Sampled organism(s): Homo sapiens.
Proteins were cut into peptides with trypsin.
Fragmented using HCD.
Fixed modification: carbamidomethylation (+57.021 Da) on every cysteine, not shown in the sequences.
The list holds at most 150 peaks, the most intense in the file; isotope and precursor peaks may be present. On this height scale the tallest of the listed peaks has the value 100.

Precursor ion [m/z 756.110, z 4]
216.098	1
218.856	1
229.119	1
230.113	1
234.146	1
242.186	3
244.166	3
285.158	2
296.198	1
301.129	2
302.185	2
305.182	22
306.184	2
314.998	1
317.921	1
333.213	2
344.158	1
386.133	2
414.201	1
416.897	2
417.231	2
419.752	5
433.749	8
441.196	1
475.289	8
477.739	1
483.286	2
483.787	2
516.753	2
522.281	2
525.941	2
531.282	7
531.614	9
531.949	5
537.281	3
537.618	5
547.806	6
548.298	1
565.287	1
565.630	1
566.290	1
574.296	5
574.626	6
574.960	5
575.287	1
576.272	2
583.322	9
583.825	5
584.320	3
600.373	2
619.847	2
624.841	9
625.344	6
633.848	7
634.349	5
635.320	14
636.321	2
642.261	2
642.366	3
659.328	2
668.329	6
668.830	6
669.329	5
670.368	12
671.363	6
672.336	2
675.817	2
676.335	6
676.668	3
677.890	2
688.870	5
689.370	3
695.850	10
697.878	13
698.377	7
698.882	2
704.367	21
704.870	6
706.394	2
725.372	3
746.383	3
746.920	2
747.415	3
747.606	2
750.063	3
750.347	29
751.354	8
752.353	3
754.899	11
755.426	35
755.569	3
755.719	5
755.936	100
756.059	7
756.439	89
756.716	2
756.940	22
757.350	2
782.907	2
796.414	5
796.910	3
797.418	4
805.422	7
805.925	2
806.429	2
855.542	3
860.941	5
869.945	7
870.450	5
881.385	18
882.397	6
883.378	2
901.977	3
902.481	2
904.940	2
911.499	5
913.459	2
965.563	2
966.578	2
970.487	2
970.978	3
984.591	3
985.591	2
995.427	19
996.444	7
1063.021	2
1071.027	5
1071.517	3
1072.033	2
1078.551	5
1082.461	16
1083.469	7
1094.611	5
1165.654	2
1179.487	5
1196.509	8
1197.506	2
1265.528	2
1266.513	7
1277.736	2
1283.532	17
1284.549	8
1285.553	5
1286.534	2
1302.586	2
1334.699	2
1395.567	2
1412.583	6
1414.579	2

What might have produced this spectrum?
LKQYHPVVEATQNTESNSNMDCGLTGK (99%)

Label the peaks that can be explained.
750.347,y7
305.182,y3
995.427,y9
881.385,y8
1283.532,y12
1082.461,y10
635.320,y6
697.878,b12++
670.368,b5
583.322,b10++
624.841,b11-H2O++
1196.509,y11
751.354,y7 13C
475.289,y5
433.749,b7++
1083.469,y10 13C
633.848,b11++
869.945,b15++
805.422,b14++
698.377,b12++ 13C
1266.513,y12-NH3
676.335,b18+++
547.806,b9++
625.344,b11-H2O++ 13C
1412.583,y13
688.870,b12-H2O++
537.618,b14+++ 13C
1179.487,y11-NH3
1071.027,b19++
583.825,b10++ 13C
860.941,b15-H2O++
796.414,b14-H2O++
870.450,b15++ 13C
634.349,b11++ 13C
1094.611,b9
797.418,b14-H2O++ 13C2
537.281,b14+++
242.186,b2
746.383,b13-NH3++
676.668,b18+++ 13C
752.353,y7 13C2
796.910,b14-H2O++ 13C
689.370,b12-H2O++ 13C
1197.506,y11 13C
1395.567,y13-NH3
1265.528,y12-H2O
636.321,y6 13C
970.487,b17++
483.787,b8++ 13C
805.925,b14++ 13C
913.459,b16++
965.563,b8
483.286,b8++
904.940,b16-NH3++
698.882,b12++ 13C2
1165.654,b10
806.429,b14++ 13C2
1302.586,b23++
306.184,y3 13C
301.129,int. YH
441.196,y8++
216.098,int. NT
230.113,int. TQ
229.119,int. VE
296.198,int. PVV
344.158,int. TQN

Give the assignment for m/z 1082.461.
The ion y10 gives the peak at m/z 1082.461; it corresponds to the last 10 residues (SNMDCGLTGK), charge 1+.

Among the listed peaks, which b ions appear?
b2, b5, b7, b8, b9, b10, b11, b12, b14, b15, b16, b17, b18, b19 and b23.